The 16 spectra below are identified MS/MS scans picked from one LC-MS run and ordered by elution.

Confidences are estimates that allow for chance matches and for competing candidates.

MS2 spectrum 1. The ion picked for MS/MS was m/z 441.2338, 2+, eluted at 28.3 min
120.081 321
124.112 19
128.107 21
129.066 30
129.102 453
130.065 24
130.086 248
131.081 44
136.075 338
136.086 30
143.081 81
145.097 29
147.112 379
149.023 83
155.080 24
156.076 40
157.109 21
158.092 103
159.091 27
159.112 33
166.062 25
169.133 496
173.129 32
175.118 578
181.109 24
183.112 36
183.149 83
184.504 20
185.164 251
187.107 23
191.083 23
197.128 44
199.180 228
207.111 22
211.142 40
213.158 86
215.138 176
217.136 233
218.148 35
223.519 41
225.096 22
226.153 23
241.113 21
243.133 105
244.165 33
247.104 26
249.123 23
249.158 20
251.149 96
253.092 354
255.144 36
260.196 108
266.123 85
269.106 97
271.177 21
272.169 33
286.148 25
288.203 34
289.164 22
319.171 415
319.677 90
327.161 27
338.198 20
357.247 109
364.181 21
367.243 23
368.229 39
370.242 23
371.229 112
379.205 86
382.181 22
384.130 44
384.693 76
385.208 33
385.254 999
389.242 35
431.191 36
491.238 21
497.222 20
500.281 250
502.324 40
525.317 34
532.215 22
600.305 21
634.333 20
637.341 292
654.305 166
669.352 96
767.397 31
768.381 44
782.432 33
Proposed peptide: LMHDPLR
How sure: firm, 99%
Next best: none found
Peak assignments:
y1-18	157.109
y1-17	158.092
y1	175.118
a2	217.136
y2-17	271.177
y2	288.203
y5^2	319.171
b3-18	364.181
y3-18	367.243
y3-17	368.229
internal MHD	384.130
y6^2	384.693
y3	385.254
y4	500.281
y5	637.341
y6	768.381

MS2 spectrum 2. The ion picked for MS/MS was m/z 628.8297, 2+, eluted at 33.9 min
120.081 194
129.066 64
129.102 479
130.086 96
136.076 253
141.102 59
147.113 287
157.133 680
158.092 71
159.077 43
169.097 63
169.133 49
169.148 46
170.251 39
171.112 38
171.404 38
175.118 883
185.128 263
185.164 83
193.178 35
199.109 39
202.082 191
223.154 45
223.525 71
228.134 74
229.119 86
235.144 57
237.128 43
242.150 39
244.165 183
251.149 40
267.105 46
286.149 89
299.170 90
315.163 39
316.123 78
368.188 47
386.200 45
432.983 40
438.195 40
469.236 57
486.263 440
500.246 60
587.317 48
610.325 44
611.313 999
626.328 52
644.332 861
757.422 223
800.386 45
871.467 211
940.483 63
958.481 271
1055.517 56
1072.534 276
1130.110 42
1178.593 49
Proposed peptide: AINSNLGTPVDR
How sure: firm, 99%
Next best: none found
Peak assignments:
a2	157.133
y1-17	158.092
internal GT	159.077
internal LG	171.112
y1	175.118
b2	185.128
internal TP	199.109
internal NS	202.082
internal IN	228.134
b3	299.170
internal INS	315.163
internal NSN	316.123
b4-18	368.188
b4	386.200
y4-17	469.236
y4	486.263
b5	500.246
y5	587.317
y6-18	626.328
y6	644.332
y7	757.422
y8	871.467
y9-18	940.483
y9	958.481
y10-17	1055.517
y10	1072.534

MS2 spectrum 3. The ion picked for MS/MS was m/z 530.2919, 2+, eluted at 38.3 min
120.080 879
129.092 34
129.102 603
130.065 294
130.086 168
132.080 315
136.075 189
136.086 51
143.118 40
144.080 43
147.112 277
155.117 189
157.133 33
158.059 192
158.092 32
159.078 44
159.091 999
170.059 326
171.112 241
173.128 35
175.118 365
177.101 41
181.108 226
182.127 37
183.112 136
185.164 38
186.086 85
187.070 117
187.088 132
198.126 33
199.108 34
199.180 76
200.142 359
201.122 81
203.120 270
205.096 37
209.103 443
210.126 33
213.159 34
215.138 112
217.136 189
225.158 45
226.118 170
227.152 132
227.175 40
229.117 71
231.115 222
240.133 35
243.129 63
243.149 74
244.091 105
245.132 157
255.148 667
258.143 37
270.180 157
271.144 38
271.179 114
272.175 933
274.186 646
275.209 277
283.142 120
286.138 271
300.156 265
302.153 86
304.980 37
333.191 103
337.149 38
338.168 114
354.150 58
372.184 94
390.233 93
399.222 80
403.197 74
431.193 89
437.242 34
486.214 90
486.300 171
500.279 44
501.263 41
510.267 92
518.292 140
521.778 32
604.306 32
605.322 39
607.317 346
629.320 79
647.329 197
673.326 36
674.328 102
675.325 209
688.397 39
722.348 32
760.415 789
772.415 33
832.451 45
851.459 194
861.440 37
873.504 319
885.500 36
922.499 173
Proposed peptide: WLLEQDKK
How sure: firm, 99%
Next best: none found
Peak assignments:
y1-18	129.102
y1-17	130.086
y1	147.112
immonium W	159.091
a2	272.175
y2	275.209
internal QDK	372.184
y3	390.233
y4-18	500.279
y4-17	501.263
y4	518.292
parent-17^2	521.778
y5-18	629.320
y5	647.329
y6	760.415
y7	873.504

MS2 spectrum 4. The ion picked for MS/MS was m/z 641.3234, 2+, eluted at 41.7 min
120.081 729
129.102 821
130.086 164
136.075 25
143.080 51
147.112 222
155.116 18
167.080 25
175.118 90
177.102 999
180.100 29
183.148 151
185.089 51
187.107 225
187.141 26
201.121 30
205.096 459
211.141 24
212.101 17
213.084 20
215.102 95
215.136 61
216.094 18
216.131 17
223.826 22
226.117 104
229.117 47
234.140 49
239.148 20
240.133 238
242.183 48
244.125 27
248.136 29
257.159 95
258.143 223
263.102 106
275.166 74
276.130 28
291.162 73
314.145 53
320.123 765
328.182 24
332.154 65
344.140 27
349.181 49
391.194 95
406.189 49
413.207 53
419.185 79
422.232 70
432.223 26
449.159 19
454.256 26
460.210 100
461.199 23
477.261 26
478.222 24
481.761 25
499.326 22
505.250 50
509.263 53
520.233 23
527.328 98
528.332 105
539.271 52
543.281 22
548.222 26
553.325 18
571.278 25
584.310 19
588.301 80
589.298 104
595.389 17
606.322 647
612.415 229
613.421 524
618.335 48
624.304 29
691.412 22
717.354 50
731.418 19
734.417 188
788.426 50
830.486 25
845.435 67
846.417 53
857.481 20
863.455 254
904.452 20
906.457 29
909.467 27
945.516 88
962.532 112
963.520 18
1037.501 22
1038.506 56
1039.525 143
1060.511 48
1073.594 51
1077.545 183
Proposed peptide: GFDVEKPSFQK
How sure: firm, 99%
Next best: none found
Peak assignments:
immonium F	120.081
y1-18	129.102
y1-17	130.086
y1	147.112
internal PS-18	167.080
a2	177.102
internal PS	185.089
internal DV-28	187.107
internal VE-28	201.121
b2	205.096
internal DV	215.102
internal VE	229.117
internal FQ-28	248.136
y2-18	257.159
y2-17	258.143
internal FD	263.102
y2	275.166
internal FQ	276.130
b3	320.123
internal DVE	344.140
a4	391.194
b4	419.185
y3	422.232
y7^2	432.223
y8^2	481.761
y4	509.263
a5	520.233
y9^2	539.271
b5	548.222
y5-18	588.301
y5-17	589.298
y5	606.322
y6	734.417
y7-18	845.435
y7-17	846.417
y7	863.455
y8-17	945.516
y8	962.532
y9-17	1060.511
y9	1077.545

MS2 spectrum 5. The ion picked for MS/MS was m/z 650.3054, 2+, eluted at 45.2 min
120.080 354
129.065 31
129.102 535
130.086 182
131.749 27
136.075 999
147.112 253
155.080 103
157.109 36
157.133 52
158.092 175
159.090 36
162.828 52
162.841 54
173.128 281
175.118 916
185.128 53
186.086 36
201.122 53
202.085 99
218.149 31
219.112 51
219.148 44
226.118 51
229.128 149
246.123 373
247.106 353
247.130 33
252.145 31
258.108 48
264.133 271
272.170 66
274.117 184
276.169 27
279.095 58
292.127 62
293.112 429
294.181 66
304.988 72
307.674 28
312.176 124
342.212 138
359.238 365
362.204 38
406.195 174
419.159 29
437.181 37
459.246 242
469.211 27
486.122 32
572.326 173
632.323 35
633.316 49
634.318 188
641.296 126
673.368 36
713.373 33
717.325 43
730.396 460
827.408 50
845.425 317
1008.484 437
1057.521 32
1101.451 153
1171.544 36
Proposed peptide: QYYDGTIFHR
How sure: firm, 99%
Next best: none found
Peak assignments:
immonium F	120.080
immonium Y	136.075
y1-18	157.109
y1-17	158.092
y1	175.118
a2	264.133
b2-18	274.117
internal YD	279.095
b2	292.127
y2	312.176
internal TIF	362.204
b3-18	437.181
y3	459.246
y4	572.326
parent-18^2	641.296
y5	673.368
y6-17	713.373
y6	730.396
y7-18	827.408
y7	845.425
y8	1008.484
y9	1171.544

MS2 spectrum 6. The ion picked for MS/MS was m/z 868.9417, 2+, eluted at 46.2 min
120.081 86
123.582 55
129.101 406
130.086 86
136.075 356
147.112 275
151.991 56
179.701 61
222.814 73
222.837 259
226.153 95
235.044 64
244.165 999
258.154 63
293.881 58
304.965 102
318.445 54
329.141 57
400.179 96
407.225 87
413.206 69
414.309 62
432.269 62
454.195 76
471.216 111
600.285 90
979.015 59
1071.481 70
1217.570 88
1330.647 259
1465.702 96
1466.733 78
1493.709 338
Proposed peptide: TRPPEGYDTVTLYPK
How sure: good, 90%
Next best: none found
Peak assignments:
y1-18	129.101
y1-17	130.086
immonium Y	136.075
y1	147.112
y2-18	226.153
y2	244.165
b2	258.154
y3	407.225
b11-18^2	600.285
b11	1217.570
b12	1330.647
b13	1493.709

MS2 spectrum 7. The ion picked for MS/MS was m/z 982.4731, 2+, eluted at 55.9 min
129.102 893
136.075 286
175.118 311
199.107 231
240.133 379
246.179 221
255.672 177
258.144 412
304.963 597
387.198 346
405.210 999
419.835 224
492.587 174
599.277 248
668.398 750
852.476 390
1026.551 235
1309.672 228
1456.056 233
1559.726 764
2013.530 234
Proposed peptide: EKFPEFC[Carbamidomethyl]SSPSPPVEVK
How sure: good, 90%
Next best: none found
Peak assignments:
y1-18	129.102
b2-18	240.133
y2	246.179
b2	258.144
b3-18	387.198
b3	405.210
y6	668.398
y8	852.476
y10	1026.551
y14	1559.726

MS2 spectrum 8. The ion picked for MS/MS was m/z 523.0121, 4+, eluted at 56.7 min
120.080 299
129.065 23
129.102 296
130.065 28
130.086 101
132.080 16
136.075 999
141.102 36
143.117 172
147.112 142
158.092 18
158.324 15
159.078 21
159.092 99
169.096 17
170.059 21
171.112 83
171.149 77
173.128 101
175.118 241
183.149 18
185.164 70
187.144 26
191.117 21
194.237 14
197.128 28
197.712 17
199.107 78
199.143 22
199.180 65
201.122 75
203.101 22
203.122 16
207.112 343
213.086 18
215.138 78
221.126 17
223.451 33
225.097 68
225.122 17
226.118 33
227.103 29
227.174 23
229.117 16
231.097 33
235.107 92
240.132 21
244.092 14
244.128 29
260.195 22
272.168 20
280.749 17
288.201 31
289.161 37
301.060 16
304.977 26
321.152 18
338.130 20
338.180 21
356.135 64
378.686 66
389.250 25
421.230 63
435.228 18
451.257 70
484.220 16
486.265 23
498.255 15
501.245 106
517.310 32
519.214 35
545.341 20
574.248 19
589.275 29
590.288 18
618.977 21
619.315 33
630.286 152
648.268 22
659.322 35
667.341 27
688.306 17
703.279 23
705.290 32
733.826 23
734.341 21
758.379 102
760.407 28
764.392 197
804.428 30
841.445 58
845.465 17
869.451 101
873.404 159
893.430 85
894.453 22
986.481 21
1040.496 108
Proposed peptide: YAPEFREPLIDKEYYR
How sure: firm, 99%
Next best: none found
Peak assignments:
immonium F	120.080
immonium Y	136.075
internal AP-28	141.102
y1-17	158.092
internal AP	169.096
y1	175.118
internal PE-28	199.107
internal LI-28	199.180
internal ID-28	201.122
a2	207.112
internal PE	227.103
internal LI	227.174
internal ID	229.117
b2	235.107
internal DK	244.128
y2-17	321.152
y2	338.180
y3-17	484.220
y3	501.245
y14^3	618.977
y14^3 13C	619.315
y4	630.286
y5	758.379
y6	873.404
y7	986.481

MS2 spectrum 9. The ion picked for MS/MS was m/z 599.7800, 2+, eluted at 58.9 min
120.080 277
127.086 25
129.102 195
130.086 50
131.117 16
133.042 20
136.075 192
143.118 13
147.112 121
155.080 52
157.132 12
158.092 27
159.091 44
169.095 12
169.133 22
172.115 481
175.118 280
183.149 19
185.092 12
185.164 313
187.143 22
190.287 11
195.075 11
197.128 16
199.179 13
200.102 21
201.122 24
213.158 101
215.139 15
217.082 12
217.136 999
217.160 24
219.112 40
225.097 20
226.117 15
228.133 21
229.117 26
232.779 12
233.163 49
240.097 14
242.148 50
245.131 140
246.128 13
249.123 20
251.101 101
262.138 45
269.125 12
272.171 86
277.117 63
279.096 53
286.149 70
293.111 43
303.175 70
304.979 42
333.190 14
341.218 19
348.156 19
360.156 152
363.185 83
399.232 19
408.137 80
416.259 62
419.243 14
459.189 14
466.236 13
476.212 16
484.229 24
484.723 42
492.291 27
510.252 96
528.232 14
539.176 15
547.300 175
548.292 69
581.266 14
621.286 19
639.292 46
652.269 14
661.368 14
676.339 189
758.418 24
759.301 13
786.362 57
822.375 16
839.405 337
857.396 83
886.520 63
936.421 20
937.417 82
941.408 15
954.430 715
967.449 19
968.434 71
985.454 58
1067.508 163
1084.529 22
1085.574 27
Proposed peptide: MLDYEMLQR
How sure: firm, 99%
Next best: none found
Peak assignments:
immonium Y	136.075
y1-17	158.092
y1	175.118
internal LD-28	201.122
a2	217.136
internal LD	229.117
internal LQ	242.148
b2	245.131
internal DY-28	251.101
internal DY	279.096
y2-17	286.149
internal YE	293.111
y2	303.175
b3	360.156
y3-17	399.232
internal DYE	408.137
y3	416.259
internal DYEM	539.176
y4	547.300
b5	652.269
y5	676.339
y6-17	822.375
y6	839.405
y7-18	936.421
y7	954.430
y8	1067.508

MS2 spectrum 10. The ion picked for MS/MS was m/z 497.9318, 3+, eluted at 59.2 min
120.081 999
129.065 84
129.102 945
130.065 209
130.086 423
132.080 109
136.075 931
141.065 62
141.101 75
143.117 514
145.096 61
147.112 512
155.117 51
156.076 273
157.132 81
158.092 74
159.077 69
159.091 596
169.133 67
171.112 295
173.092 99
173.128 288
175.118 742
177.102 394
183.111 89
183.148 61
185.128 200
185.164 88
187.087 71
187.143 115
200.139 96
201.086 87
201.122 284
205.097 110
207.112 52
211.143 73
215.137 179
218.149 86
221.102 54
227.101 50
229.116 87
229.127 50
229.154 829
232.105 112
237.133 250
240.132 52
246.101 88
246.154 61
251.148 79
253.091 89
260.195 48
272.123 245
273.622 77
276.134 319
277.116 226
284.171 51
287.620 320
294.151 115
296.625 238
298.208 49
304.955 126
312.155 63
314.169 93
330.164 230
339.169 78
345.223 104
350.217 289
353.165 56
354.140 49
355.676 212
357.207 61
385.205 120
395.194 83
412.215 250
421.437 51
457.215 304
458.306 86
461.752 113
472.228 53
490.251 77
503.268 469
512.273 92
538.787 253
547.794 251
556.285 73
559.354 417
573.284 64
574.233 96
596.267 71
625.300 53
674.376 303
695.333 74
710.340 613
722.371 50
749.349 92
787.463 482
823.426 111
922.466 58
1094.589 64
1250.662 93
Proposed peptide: HDTHTILDTLVAR
How sure: firm, 99%
Next best: none found
Peak assignments:
y1-17	158.092
y1	175.118
y2-17	229.127
b4^2	246.101
y2	246.154
b2	253.091
b5-18^2	287.620
b5^2	296.625
y3	345.223
b6^2	353.165
b3	354.140
y4	458.306
y5	559.354
b5-18	574.233
y6	674.376
y7	787.463

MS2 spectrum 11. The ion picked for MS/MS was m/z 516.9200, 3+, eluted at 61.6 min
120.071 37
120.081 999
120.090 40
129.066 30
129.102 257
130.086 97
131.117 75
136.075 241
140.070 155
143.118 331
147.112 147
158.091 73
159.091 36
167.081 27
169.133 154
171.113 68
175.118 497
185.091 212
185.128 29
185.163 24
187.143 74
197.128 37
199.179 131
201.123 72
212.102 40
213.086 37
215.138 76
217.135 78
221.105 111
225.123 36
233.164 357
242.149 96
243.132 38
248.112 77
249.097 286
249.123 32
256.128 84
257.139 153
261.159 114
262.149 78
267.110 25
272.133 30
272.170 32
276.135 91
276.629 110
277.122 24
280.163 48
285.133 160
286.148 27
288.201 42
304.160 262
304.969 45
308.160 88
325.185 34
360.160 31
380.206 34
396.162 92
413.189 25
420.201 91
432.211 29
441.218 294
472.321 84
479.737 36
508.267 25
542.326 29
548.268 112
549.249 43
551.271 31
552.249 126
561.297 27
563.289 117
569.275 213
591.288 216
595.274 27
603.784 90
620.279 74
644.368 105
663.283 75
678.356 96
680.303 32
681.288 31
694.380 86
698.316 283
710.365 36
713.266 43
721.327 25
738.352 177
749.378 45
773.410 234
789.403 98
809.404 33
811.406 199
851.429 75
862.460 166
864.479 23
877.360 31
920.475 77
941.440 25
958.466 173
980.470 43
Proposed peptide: [Gln->pyro-Glu]-QTLQHFLEQHER
How sure: firm, 99%
Next best: none found
Peak assignments:
immonium F	120.081
y1-17	158.091
y1	175.118
a2	185.091
internal TL-28	187.143
internal TL-18	197.128
b2	213.086
internal TL	215.138
internal LE-18	225.123
internal FL-28	233.164
internal LQ	242.149
internal LE	243.132
internal HF-28	257.139
internal FL	261.159
y4-18^2	276.135
y4-17^2	276.629
internal HF	285.133
y2-18	286.148
y2	304.160
b3-18	308.160
internal QHF	413.189
y3	441.218
y7^2	479.737
y8^2	548.268
y4-18	551.271
y4-17	552.249
a5	563.289
y4	569.275
b5	591.288
y9-17^2	603.784
y5-18	680.303
y5-17	681.288
y5	698.316
b6-17	721.327
b6	738.352
y6	811.406
b7	851.429
y7-17	941.440
y7	958.466
b8	980.470

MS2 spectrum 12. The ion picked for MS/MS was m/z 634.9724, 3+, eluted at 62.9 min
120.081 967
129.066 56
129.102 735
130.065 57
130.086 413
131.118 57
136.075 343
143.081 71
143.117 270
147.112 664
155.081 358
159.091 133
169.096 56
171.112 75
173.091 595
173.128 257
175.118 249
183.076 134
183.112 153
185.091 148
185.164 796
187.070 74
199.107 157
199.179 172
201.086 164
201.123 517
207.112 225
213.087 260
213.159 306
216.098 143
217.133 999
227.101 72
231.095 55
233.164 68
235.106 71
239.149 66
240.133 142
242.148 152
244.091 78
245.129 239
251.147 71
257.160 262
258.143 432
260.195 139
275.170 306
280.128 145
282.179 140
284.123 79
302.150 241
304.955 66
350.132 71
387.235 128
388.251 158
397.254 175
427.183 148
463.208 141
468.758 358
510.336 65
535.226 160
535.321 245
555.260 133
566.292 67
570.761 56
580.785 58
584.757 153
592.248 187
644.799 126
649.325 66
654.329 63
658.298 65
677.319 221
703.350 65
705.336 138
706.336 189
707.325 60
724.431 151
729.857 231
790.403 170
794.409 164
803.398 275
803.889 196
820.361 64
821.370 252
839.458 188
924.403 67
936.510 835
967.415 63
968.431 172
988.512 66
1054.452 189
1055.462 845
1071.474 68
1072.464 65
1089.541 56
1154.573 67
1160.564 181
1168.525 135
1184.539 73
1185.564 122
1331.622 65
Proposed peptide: EAPFGLQNDHC[Carbamidomethyl]VFLQK
How sure: firm, 99%
Next best: none found
Peak assignments:
immonium F	120.081
y1-18	129.102
y1-17	130.086
y1	147.112
a2	173.091
b2-18	183.076
b2	201.086
y2-18	257.160
y2-17	258.143
y2	275.170
b3-18	280.128
internal PFG	302.150
y3	388.251
y4	535.321
b10^2	555.260
y9^2	580.785
y10^2	644.799
y12^2	729.857
y6	794.409
y13^2	803.398
y9	1160.564
Probably mixed in: ISMPDVDLHIK [z=2] - b2 201.123, y2 260.195, y3 397.254, y4 510.336, y6 724.431, y7 839.458, y8 936.510

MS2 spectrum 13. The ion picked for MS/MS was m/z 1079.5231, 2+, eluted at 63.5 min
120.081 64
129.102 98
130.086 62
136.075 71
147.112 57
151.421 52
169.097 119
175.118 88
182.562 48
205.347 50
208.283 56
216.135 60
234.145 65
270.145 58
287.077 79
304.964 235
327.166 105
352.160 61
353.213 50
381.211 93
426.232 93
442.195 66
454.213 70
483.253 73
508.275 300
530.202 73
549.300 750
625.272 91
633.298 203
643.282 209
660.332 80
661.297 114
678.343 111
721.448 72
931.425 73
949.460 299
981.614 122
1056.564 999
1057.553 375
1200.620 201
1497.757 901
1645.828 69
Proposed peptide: SGVGC[Carbamidomethyl]SLPAEGSPPALEPAFSK
How sure: good, 90%
Next best: none found
Peak assignments:
immonium F	120.081
y1-18	129.102
y1-17	130.086
y1	147.112
internal PA	169.097
a3	216.135
y2	234.145
y3	381.211
internal PAEGS	442.195
internal PPALE	508.275
b6-18	530.202
y5	549.300
a7	633.298
b7-18	643.282
y6-18	660.332
b7	661.297
y6	678.343
y19-17^2	949.460
y10	1056.564
y12	1200.620
y15	1497.757

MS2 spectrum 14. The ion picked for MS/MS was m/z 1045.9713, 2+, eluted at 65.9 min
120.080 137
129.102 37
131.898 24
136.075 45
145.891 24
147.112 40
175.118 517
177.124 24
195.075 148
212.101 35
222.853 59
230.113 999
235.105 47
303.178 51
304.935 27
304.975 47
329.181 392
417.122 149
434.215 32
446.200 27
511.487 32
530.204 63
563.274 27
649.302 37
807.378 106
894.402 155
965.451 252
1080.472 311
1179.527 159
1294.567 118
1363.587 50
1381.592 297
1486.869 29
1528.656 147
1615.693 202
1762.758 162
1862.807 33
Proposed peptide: TQVFSFSDVDASSATNMQR
How sure: firm, 99%
Next best: none found
Peak assignments:
immonium F	120.080
y1	175.118
b2-18	212.101
b2	230.113
internal FS	235.105
y2	303.178
b3	329.181
y3	434.215
b5	563.274
y5	649.302
y7	807.378
y8	894.402
y9	965.451
y10	1080.472
y11	1179.527
y12	1294.567
y13-18	1363.587
y13	1381.592
y14	1528.656
y15	1615.693
y16	1762.758

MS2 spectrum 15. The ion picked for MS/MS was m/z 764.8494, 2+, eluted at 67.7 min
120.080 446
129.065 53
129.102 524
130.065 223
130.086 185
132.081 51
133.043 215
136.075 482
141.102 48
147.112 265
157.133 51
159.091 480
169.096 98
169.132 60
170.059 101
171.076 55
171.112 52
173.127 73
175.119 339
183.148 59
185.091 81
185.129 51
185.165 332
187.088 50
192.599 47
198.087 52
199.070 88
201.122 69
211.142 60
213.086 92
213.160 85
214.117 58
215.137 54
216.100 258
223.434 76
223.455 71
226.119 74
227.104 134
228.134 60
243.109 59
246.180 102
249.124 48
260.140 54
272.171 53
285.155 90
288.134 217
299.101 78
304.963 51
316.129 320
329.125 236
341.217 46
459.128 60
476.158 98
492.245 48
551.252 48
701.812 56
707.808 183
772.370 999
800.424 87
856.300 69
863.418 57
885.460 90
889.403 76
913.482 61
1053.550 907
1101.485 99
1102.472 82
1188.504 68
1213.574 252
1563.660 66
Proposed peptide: WEC[Carbamidomethyl]PALPQGWER
How sure: good, 90%
Next best: none found
Peak assignments:
immonium C(cam)	133.043
immonium W	159.091
y1	175.119
a2	288.134
b2	316.129
internal C[Carbamidomethyl]PA	329.125
b3	476.158
y6	772.370
y7	885.460
y9	1053.550
y10	1213.574

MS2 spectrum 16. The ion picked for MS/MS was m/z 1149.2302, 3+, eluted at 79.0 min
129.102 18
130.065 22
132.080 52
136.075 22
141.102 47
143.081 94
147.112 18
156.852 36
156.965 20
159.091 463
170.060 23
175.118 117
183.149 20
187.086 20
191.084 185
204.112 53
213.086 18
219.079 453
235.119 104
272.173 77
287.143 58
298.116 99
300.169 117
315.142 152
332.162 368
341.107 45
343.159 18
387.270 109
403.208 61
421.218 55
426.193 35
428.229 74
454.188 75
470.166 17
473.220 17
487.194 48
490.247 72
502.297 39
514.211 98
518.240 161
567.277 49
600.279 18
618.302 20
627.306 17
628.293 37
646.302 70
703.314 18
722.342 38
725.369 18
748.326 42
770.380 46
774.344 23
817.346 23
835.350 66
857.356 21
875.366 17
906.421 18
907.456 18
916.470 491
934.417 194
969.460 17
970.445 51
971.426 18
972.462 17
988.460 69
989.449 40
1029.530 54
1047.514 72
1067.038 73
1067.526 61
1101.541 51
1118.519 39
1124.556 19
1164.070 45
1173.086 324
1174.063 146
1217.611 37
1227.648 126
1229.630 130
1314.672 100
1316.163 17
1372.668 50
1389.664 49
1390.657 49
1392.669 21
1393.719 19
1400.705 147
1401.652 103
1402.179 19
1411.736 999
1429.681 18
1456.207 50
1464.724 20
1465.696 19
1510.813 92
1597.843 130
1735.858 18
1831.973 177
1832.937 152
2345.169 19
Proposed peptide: SMLWQGDGLLPDTAEPHSVPSPTLPSTEDVIR
How sure: firm, 99%
Next best: none found
Peak assignments:
immonium W	159.091
y1	175.118
a2	191.084
internal PD	213.086
b2	219.079
internal PH	235.119
internal LW-28	272.173
internal LW	300.169
internal WQ	315.142
b3	332.162
internal GDGL	343.159
y3	387.270
internal PHSV	421.218
internal LWQ	428.229
internal WQGD	487.194
a4	490.247
y4	502.297
internal PDTAE	514.211
b4	518.240
a5	618.302
b5-18	628.293
b5	646.302
b6	703.314
b8-18	857.356
b8	875.366
y8	916.470
b9-18	970.445
b9-17	971.426
b9	988.460
y20^2	1067.038
b10	1101.541
y21^2	1124.556
y22-18^2	1164.070
y22^2	1173.086
y11	1227.648
y23^2	1229.630
y12	1314.672
y13-18	1393.719
y27^2	1400.705
y13	1411.736
y28-17^2	1456.207
y28^2	1464.724
y14	1510.813
y15	1597.843
y17	1831.973
y22	2345.169

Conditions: Sampled organism(s): Mus musculus. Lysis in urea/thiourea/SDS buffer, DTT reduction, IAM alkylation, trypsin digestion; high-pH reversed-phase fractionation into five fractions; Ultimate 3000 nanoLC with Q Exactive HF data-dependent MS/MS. Sample conditions: material: male germ cells; fraction: fraction 2. Digested with trypsin. Run on Q Exactive HF, fragmented with HCD.